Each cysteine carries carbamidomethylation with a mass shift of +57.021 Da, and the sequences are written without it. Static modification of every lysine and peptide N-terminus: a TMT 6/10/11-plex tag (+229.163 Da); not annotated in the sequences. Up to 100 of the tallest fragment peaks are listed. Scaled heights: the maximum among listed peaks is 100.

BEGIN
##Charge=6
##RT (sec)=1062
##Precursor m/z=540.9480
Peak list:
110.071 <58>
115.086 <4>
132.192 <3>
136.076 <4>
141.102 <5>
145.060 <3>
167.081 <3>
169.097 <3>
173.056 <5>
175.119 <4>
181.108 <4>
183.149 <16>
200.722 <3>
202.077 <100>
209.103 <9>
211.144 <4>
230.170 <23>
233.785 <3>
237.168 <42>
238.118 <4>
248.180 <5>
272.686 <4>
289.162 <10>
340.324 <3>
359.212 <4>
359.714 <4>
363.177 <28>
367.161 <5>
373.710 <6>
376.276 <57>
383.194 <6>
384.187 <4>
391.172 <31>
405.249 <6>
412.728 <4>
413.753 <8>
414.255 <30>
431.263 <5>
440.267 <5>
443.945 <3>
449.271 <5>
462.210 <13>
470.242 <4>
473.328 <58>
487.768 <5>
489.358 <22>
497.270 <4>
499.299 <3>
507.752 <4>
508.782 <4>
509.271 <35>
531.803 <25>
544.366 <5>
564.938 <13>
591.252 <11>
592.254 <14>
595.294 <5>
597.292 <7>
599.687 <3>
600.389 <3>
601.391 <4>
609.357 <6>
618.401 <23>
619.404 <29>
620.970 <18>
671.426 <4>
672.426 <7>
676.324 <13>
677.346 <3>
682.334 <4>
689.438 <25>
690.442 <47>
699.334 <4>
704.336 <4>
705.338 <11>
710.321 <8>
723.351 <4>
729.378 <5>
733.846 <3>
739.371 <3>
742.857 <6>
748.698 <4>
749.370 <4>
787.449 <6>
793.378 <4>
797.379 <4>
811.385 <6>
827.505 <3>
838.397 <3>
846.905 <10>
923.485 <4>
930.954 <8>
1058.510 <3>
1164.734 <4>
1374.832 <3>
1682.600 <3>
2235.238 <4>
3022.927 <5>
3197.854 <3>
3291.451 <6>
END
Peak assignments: 376.276: y1 | 473.328: y2 | 237.168: y2++ | 544.366: y3 | 272.686: y3++ | 672.426: y5 | 787.449: y6 | 499.299: y8++ | 359.212: b1 | 609.357: b3 | 373.710: b4++ | 487.768: b6++ | 699.334: b10++ | 742.857: b11++ | 811.385: b12++ | 846.905: b13++ | 564.938: b13+++ | 597.292: b14+++ | 930.954: b15++ | 620.970: b15+++ | 682.334: b17+++ | 1058.510: b18++ | 748.698: b19+++ | 733.846: b11-H2O++ | 838.397: b13-NH3++ | 383.194: internal PLDG | 384.187: internal PSAQ | 110.071: imm. H | 230.170: tag ion
Matches:
* EHIHVEGDNHSHAPAPSAQPLDGAAPK (prob. 99%)
Formula: C135[13C]8H220N40[15N]2O44
Precursor mass error: -1.1 ppm
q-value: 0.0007
Source protein: Cytochrome C biogenesis protein CcsB (EU348_22100, A0A411DTT0)
Residues: 492-518
Neutral mass: 3239.644 Da

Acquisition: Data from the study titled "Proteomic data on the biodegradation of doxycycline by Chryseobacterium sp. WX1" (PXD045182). Sampled organism(s): Chryseobacterium sp. P567. Conditions of this sample: strain: WX1; material: cells; time: 24 h; medium: doxycycline degradation medium. Cleaved with trypsin. For these measurements the instrument was Orbitrap Exploris 480 and fragmentation was done by HCD.